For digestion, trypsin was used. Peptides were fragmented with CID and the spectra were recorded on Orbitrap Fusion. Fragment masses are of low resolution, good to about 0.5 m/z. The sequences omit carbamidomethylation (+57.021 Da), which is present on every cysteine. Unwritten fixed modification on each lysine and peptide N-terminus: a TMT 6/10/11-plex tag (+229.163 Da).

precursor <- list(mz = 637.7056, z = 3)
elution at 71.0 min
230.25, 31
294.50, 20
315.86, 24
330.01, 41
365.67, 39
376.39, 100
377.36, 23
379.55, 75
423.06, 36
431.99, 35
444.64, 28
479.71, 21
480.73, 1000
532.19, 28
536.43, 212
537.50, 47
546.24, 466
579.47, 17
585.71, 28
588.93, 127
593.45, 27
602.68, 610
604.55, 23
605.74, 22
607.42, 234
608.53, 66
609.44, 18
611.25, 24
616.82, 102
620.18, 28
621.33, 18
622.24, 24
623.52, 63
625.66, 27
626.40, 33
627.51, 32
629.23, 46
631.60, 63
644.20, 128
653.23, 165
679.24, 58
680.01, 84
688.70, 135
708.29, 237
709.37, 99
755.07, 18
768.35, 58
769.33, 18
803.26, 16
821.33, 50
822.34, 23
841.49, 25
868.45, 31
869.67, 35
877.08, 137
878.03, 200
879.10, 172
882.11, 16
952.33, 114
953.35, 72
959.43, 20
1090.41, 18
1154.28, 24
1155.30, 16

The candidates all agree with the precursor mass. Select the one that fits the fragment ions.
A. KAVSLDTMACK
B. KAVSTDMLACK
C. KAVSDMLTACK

Which one? C, KAVSDMLTACK.

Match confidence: 0.99
Assigned peaks:
  294.50 b1(2+)
  330.01 b2(2+)
  376.39 y1
  377.36 y1 13C
  423.06 b4(2+)
  480.73 b5(2+)
  536.43 y2
  537.50 y2 13C
  546.24 b6(2+)
  602.68 b7(2+)
  607.42 y3
  608.53 y3 13C
  644.20 b8-H2O(2+)
  653.23 b8(2+)
  688.70 b9(2+)
  708.29 y4
  709.37 y4 13C
  952.33 y6
  953.35 y6 13C